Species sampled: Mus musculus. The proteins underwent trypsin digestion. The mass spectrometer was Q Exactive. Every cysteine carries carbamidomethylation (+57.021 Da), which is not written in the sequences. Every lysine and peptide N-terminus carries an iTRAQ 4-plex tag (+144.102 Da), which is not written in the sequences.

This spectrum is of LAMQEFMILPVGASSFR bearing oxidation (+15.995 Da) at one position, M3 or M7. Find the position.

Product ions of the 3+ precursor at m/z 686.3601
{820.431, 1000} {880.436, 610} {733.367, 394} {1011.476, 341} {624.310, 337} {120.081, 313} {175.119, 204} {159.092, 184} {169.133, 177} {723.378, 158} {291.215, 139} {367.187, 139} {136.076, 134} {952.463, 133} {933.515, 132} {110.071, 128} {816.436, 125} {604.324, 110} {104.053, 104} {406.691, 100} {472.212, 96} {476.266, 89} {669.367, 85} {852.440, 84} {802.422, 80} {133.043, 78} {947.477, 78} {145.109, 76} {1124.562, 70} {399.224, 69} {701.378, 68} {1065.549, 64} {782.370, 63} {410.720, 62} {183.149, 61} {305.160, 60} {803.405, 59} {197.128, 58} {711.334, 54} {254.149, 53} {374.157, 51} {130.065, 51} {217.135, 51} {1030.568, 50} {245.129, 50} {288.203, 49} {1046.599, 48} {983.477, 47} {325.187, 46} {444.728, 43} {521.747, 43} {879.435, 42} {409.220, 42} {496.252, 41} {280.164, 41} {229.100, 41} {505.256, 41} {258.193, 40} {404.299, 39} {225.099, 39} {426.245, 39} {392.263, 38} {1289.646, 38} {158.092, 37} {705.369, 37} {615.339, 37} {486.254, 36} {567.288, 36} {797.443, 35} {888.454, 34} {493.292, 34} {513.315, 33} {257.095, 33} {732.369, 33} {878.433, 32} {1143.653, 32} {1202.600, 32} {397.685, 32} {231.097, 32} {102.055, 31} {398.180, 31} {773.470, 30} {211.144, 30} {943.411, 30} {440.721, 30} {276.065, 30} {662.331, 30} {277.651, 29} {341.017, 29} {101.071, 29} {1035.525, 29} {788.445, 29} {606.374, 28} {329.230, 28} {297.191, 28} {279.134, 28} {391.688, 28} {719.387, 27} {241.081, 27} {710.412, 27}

Site = M3; peptide = LAM[Oxidation]QEFMILPVGASSFR. The modification must be on M3, not on M7, to fit b4 at 604.324, b5 at 733.367 and b6 at 880.436.

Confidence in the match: high
Explained peaks: 101.071: imm. Q | 102.055: imm. E | 104.053: imm. M | 120.081: imm. F | 145.109: tag ion | 158.092: y1-NH3 | 169.133: int PV-CO | 175.119: y1 | 183.149: int LP-CO | 197.128: int PV | 211.144: int LP | 254.149: int PVG | 258.193: b1 | 305.160: y2-NH3 | 325.187: int PVGA | 329.230: b2 | 409.220: y3 | 410.720: y8^2 | 476.266: b3 | 496.252: y4 | 567.288: y5 | 604.324: b4 | 624.310: y6 | 669.367: b5-CH4SO | 705.369: y7-H2O | 723.378: y7 | 733.367: b5 | 802.422: y8-H2O | 803.405: y8-NH3 | 816.436: b6-CH4SO | 820.431: y8 | 852.440: a6 | 880.436: b6 | 933.515: y9 | 947.477: b7-CH4SO | 983.477: a7 | 1011.476: b7 | 1046.599: y10 | 1124.562: b8